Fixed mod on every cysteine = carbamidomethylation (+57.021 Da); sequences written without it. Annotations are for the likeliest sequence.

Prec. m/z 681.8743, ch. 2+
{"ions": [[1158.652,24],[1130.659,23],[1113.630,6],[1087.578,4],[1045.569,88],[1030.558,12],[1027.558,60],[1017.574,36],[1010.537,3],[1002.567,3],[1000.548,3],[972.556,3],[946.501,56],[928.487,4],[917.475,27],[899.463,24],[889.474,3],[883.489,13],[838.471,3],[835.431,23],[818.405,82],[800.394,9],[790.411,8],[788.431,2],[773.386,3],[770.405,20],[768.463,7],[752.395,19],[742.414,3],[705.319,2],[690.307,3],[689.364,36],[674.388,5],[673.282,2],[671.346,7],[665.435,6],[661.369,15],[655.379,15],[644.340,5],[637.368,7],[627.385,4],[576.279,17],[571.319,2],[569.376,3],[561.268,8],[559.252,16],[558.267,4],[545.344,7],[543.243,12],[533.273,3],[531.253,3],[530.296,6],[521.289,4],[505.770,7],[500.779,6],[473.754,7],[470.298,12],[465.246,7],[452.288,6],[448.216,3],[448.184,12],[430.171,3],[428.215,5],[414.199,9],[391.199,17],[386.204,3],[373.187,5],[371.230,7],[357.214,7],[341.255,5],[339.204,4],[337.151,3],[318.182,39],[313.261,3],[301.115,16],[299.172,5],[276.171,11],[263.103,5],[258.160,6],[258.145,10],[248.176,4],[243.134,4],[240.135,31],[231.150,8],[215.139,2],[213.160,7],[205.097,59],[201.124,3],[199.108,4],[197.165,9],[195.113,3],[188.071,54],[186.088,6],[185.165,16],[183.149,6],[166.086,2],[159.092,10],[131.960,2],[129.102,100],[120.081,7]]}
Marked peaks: 1045.57 b9, 818.41 b7, 1027.56 b9-H2O, 205.10 y1, 946.50 b8, 318.18 y2, 1017.57 a9, 689.36 b6, 240.14 int. EK-H2O, 1158.65 b10, 1130.66 a10, 576.28 b5, 391.20 b3, 301.12 int. DGQ, 185.17 int. VI-CO, 559.25 b5-NH3, 661.37 a6, 470.30 int. IEKV, 448.18 int. FDGQ, 276.17 b2, 258.15 int. EK, 159.09 Imm-W, 800.39 b7-H2O, 414.20 int. DGQI, 790.41 a7, 371.23 int. IEK, 357.21 int. EKV, 545.34 y4, 213.16 int. VI, 671.35 b6-H2O, 120.08 Imm-F, 473.75 b8++, 258.16 b2-H2O, 186.09 int. GQ, 341.26 int. KVI, 299.17 int. GQI, 373.19 b3-H2O, 674.39 y5, 428.22 int. GQIE, 263.10 int. FD, 243.13 int. IE, 339.20 int. EKV-H2O, 928.49 b8-H2O, 248.18 a2, 1087.58 y9, 558.27 b5-H2O, 972.56 y8, 448.22 b4, 571.32 b10-NH3++, 215.14 int. IE-CO
Peptide candidates:
#1 KFDGQIEKVIW (high)
PTMs: none
Molecular formula: C65H99N15O17
Theoretical neutral mass: 1361.7343 Da
Share of listed intensity explained: 63%
Stretches of unproven order: K1-F2

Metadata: Sample: Caenorhabditis elegans. Sample conditions: strain: syp-4::ha(ie29); gfp::cosa-1(meIs8); genotype: HA-tagged SYP-4, GFP-tagged COSA-1; material: meiotic nuclei from germline; time: young adult (48 hours after L1); medium: peptone-enriched nematode growth medium with E. coli OP50; treatment: bait: anti-HA antibody (SYP-4::HA); extract: anti-HA immunoprecipitation, in-gel digestion. The peptides result from digestion with chymotrypsin.